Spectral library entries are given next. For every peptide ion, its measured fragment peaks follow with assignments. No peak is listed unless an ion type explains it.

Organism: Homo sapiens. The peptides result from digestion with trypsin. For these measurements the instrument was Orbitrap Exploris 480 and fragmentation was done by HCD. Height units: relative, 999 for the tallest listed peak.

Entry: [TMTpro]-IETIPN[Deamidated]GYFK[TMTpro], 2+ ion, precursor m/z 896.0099
120.081 : 284 (immonium F)
136.075 : 185 (immonium Y)
305.214 : 331 (tag ion)
390.303 : 181 (a1+)
418.297 : 393 (b1+)
451.319 : 436 (y1+)
547.339 : 295 (b2+)
598.386 : 131 (y2+)
620.392 : 75 (a3+)
630.376 : 145 (b3-H2O+)
648.387 : 662 (b3+)
733.476 : 183 (a4+)
743.460 : 188 (b4-H2O+)
761.472 : 541 (b4+)
818.471 : 549 (y4+)
887.495 : 77 (precursor-NH3++)
933.496 : 206 (y5+)
973.550 : 157 (b6+)
1030.551 : 999 (y6+)
1143.634 : 49 (y7+)
1373.724 : 49 (y9+)
Match probability: 99%

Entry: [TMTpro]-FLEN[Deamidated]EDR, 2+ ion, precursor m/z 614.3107
112.087 : 47 (immonium R-NH3)
158.092 : 104 (y1-NH3+)
175.118 : 760 (y1+)
273.119 : 92 (y2-NH3+)
290.145 : 389 (y2+)
305.214 : 104 (tag ion)
401.177 : 63 (y3-H2O+)
402.161 : 39 (y3-NH3+)
419.187 : 999 (y3+)
424.286 : 71 (a1+)
452.281 : 200 (b1+)
516.203 : 63 (y4-H2O+)
517.187 : 73 (y4-NH3+)
534.214 : 376 (y4+)
565.365 : 134 (b2+)
694.407 : 150 (b3+)
776.340 : 69 (y6+)
809.434 : 244 (b4+)
938.477 : 74 (b5+)
1053.500 : 70 (b6+)
Match probability: 99%

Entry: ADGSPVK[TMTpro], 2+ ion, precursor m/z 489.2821
117.066 : 48 (int. GS-CO)
145.060 : 69 (int. GS)
157.097 : 29 (int. SP-CO)
159.076 : 113 (a2+)
169.133 : 428 (int. PV-CO)
173.055 : 30 (int. DG)
185.092 : 22 (int. SP)
187.071 : 324 (b2+)
197.128 : 105 (int. PV)
226.081 : 20 (b3-H2O+)
242.077 : 74 (int. DGS-H2O)
244.092 : 191 (b3+)
260.087 : 35 (int. DGS)
303.129 : 34 (a4+)
305.214 : 47 (tag ion)
313.113 : 64 (b4-H2O+)
331.124 : 34 (b4+)
451.319 : 999 (y1+)
550.387 : 506 (y2+)
647.439 : 650 (y3+)
Match probability: 98%

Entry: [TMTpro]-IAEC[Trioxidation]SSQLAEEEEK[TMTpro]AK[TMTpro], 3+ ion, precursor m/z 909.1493
305.214 : 219 (tag ion)
390.303 : 243 (a1+)
418.298 : 999 (b1+)
451.319 : 226 (y1+)
477.833 : 46 (y3++)
489.335 : 272 (b2+)
522.356 : 146 (y2+)
542.353 : 56 (y4++)
590.382 : 69 (a3+)
606.875 : 94 (y5++)
618.377 : 614 (b3+)
671.396 : 115 (y6++)
726.911 : 41 (y7-H2O++)
735.917 : 184 (y7++)
771.435 : 294 (y8++)
827.977 : 200 (y9++)
883.493 : 40 (y10-NH3++)
892.006 : 72 (y10++)
935.522 : 166 (y11++)
954.658 : 47 (y3+)
970.531 : 74 (y12-NH3++)
979.038 : 252 (y12++)
1212.738 : 38 (y5+)
1341.780 : 39 (y6+)
1470.828 : 41 (y7+)
1541.867 : 39 (y8+)
Match probability: 90%

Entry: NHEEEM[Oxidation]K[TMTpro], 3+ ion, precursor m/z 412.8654
110.071 : 322 (immonium H)
224.114 : 70 (a2+)
235.082 : 421 (b2-NH3+)
252.109 : 733 (b2+)
267.108 : 86 (int. HE)
305.214 : 621 (tag ion)
363.141 : 87 (b3-H2O+)
364.125 : 127 (b3-NH3+)
381.151 : 314 (b3+)
451.319 : 999 (y1+)
492.182 : 68 (b4-H2O+)
493.166 : 108 (b4-NH3+)
510.193 : 383 (b4+)
534.356 : 82 (y2-CH4SO+)
611.240 : 56 (a5+)
621.225 : 88 (b5-H2O+)
622.207 : 87 (b5-NH3+)
639.235 : 308 (b5+)
Match probability: 99%